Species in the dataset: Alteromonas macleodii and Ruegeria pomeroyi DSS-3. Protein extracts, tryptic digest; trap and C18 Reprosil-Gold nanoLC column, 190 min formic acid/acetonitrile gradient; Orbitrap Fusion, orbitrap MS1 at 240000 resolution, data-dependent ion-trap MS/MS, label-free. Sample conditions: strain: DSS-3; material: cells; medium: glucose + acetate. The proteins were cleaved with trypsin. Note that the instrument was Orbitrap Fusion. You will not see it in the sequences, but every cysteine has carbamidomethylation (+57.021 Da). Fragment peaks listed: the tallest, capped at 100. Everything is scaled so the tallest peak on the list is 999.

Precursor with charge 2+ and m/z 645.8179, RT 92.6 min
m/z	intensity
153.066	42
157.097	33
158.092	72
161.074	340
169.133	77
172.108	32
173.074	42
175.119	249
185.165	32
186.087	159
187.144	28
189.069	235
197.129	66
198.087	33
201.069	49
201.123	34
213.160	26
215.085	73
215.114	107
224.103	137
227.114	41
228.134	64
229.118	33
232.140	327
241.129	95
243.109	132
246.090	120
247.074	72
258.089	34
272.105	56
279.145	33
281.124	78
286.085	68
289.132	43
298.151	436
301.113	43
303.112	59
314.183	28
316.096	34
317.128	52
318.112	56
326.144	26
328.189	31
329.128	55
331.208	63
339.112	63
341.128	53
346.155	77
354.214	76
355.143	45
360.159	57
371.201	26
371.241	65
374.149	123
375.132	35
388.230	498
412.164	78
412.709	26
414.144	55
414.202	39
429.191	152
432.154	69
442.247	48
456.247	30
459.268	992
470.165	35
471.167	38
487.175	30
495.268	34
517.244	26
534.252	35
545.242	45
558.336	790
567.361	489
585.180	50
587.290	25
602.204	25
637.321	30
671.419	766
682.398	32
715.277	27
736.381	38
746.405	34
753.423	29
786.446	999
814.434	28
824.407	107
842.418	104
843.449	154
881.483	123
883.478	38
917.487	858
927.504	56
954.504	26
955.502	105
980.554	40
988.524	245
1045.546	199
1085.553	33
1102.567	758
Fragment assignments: y1 +R = 175.119, y2 +G = 232.140, y3 +V = 331.208, y4 +G = 388.230, y5 +A = 459.268, y6 +V = 558.336, y7 +L = 671.419, y8 +D = 786.446, y9 +M = 917.487, y10 +A = 988.524, y11 +G = 1045.546, y12 +G = 1102.567, b2 +GM = 189.069, b3 +G = 246.090, b4 +G = 303.112, b5 +A = 374.149, y1-NH3 = 158.092, y2-NH3 = 215.114, y3-NH3 = 314.183, y4-NH3 = 371.201, b6-H2O = 487.175, b7-H2O = 602.204, a2 = 161.074, a5 = 346.155, int GV = 157.097, int LV-CO = 185.165, int GGA = 186.087, int DL-CO = 201.123, int LV = 213.160, int VAG = 228.134, int DL = 229.118, int MD = 247.074, int MGGA = 317.128, int AMD = 318.112, int DLV = 328.189, int MDL = 360.159, int GAMD = 375.132
Peptide: GMGGAMDLVAGVGR
Estimated confidence: 99%
Molecular formula: C52H91N17O17S2; Calculated mass: 1289.6220 Da; Precursor error: -0.6 ppm; Bond coverage: 12 of 13; Source protein: 3-oxoadipate CoA-succinyl transferase, beta subunit (dxnH, Q5LNX0); Position in protein: 124-137; Species: Ruegeria pomeroyi
Probably co-isolated: EGGRLPMTIVGAADPVPVR (3+, m/z 645.69): y3 = 371.241, y5 = 567.361, y7 = 753.423, b8 = 842.418, y9 = 881.483, b9 = 955.502, y10 = 980.554